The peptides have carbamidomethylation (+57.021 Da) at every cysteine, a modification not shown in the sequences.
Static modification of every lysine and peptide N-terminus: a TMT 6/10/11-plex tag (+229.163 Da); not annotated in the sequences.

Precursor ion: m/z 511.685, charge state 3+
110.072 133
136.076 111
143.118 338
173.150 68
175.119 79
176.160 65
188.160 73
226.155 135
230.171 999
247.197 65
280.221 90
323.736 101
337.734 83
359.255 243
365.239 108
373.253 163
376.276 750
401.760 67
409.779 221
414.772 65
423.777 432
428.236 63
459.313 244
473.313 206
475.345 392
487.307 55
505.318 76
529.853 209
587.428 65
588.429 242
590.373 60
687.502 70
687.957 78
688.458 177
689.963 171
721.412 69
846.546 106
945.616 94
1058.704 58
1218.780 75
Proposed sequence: KSATVLVK
Match confidence: confident
Next best: none found
Matched intensity: 57%
Cleavages seen: 7 of 7
Neutral mass: 1532.033 Da
Order not fixed by the main ion series: none
Fragment matches: 376.28 y1 | 475.35 y2 | 588.43 y3 | 687.50 y4 | 587.43 b1 | 337.73 b2++ | 373.25 b3++ | 846.55 b4 | 423.78 b4++ | 945.62 b5 | 473.31 b5++ | 1058.70 b6 | 529.85 b6++ | 414.77 b4-H2O++ | 230.17 tag ion

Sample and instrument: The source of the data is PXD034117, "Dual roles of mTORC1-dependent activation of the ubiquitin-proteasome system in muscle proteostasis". Origin (species): Mus musculus. Conditions of this sample: material: skeletal muscle. Protease for the digest: trypsin. Spectrometer: Q Exactive HF.